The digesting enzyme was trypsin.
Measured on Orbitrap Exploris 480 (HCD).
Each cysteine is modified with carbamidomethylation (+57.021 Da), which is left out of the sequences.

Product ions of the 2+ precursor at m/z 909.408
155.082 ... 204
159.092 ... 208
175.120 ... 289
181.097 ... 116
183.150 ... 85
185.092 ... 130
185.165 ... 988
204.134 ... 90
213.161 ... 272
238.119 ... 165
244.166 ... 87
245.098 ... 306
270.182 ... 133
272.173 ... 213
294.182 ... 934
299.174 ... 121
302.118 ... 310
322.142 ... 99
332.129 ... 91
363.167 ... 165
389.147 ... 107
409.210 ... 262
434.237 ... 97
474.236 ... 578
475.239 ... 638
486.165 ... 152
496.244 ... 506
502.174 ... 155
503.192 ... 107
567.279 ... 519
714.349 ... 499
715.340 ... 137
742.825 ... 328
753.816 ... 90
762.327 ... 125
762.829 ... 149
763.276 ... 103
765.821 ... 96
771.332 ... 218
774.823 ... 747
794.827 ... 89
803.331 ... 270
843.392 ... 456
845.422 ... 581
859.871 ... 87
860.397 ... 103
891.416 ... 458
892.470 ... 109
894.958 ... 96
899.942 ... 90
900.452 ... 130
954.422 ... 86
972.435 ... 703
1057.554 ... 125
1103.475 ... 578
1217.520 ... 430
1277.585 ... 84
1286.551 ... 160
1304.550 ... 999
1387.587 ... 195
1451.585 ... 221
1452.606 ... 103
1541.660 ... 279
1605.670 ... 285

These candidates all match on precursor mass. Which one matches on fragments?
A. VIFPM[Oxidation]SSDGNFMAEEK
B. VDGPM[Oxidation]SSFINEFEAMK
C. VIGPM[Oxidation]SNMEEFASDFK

Selected: C, VIGPM[Oxidation]SNMEEFASDFK.

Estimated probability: 99%
Peak annotations: [(155.08, "internal-GP"), (185.17, "a_2"), (213.16, "b_2"), (245.10, "internal-PM[Oxidation]"), (270.18, "b_3"), (294.18, "y_2"), (302.12, "internal-GPM[Oxidation]"), (332.13, "internal-PM[Oxidation]S"), (389.15, "internal-GPM[Oxidation]S"), (409.21, "y_3"), (496.24, "y_4"), (567.28, "y_5"), (714.35, "y_6"), (715.34, "b_7"), (742.83, "y_13-CH4SO++"), (765.82, "y_13-H2O++"), (771.33, "y_14-CH4SO++"), (774.82, "y_13++"), (794.83, "y_14-NH3++"), (803.33, "y_14++"), (843.39, "y_7"), (859.87, "y_15++"), (954.42, "y_8-H2O"), (972.44, "y_8"), (1103.48, "y_9"), (1217.52, "y_10"), (1286.55, "y_11-H2O"), (1304.55, "y_11"), (1387.59, "y_12-CH4SO"), (1451.59, "y_12"), (1541.66, "y_14-CH4SO"), (1605.67, "y_14")]